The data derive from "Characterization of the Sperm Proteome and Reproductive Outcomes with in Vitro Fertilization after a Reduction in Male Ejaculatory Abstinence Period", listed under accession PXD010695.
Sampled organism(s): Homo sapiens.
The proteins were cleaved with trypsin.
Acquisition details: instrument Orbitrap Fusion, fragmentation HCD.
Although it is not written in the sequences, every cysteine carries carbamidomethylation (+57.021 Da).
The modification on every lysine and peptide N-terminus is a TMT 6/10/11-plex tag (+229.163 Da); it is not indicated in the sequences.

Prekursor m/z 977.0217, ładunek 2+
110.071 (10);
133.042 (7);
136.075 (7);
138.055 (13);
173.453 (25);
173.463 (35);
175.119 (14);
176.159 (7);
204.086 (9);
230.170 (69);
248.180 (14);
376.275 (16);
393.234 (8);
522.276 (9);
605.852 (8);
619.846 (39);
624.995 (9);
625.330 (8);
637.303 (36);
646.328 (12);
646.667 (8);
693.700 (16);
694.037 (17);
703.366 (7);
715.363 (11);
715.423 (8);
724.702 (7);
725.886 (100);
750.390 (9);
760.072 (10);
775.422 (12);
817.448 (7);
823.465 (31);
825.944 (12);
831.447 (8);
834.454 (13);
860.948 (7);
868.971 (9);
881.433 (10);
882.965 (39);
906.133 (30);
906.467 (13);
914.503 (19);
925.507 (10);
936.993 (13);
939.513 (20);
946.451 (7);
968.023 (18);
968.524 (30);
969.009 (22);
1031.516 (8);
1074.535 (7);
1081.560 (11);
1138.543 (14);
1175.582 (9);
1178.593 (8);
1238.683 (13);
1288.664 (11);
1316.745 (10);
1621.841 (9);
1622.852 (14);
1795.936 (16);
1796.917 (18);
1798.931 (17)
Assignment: YEDLMKPDVTNLG
Estimated probability: 0.99
Formula: C81[13C]8H143N17[15N]2O27S | Theoretical neutral mass: 1952.0331 Da | Precursor mass error: -2.2 ppm | Share of listed intensity explained: 43% | Bond coverage: 11 of 12 | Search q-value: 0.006 | Protein match: Serine/threonine-protein phosphatase with EF-hands 1 (PPEF1, O14829) | Residues the ladder does not order: P7-D8
Fragment matches:
* 136.08 = imm. Y
* 230.17 = cleaved tag
* 393.23 = b1
* 522.28 = b2
* 619.85 = b6²⁺
* 637.30 = b3
* 715.36 = y7
* 725.89 = b8²⁺
* 750.39 = b4
* 775.42 = b9²⁺
* 825.94 = b10²⁺
* 881.43 = b5
* 882.97 = b11²⁺
* 939.51 = b12²⁺
* 968.02 = prec-H2O²⁺
* 968.52 = prec-H2O²⁺ isotope
* 1238.68 = b6
* 1316.75 = y10